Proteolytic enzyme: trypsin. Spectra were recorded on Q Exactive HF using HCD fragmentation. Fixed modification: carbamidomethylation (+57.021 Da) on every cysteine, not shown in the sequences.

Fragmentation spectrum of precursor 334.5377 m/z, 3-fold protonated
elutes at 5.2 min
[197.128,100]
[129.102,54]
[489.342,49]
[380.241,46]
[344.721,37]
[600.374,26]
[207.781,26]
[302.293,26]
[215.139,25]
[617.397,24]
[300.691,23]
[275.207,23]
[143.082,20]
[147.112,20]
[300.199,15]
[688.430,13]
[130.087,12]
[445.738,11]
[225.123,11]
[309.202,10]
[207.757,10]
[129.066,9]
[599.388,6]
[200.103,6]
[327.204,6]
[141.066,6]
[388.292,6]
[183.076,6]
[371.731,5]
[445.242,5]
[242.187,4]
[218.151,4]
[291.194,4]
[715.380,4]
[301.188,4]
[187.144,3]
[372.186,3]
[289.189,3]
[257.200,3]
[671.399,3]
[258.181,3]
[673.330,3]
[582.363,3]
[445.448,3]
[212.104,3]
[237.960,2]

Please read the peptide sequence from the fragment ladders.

The uncharged mass of the precursor at m/z 334.5377 (3+) is 1000.591 Da.

y series, reading in from the C-terminus, initial value water plus a proton (19.018):
y1 147.112: +128.094 = K
y2 275.207: +128.095 = K
y3 388.292: +113.085 = L/I
y4 489.342: +101.050 = T
y5 617.397: +128.055 = Q
y6 688.430: +71.033 = A
MH+ - last y ion: 313.17 = a stretch that the mass alone does not identify

These singly charged ions give only part of the sequence: [313.17 Da]AQTLKK. L stands for leucine or isoleucine, which have the same mass.

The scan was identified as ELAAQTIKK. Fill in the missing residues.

Gap 313.17 -> ELA (313.164)
Its calculated mass is 1000.592 Da, and the precursor gives 1000.591.

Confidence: secure, 99%
Fragment matches: 147.112 is y1 +K; 275.207 is y2 +K; 388.292 is y3 +I; 489.342 is y4 +T; 617.397 is y5 +Q; 309.202 is y5^2; 688.430 is y6 +A; 344.721 is y6^2; 380.241 is y7^2 +A; 129.102 is y1-H2O; 130.087 is y1-NH3; 258.181 is y2-NH3; 599.388 is y5-H2O; 600.374 is y5-NH3; 300.199 is y5-H2O^2; 300.691 is y5-NH3^2; 671.399 is y6-NH3; 371.731 is y7-NH3^2; 225.123 is b2-H2O; 215.139 is a2; 143.082 is int AA; 200.103 is int AQ; 242.187 is int IK; 372.186 is int AAQT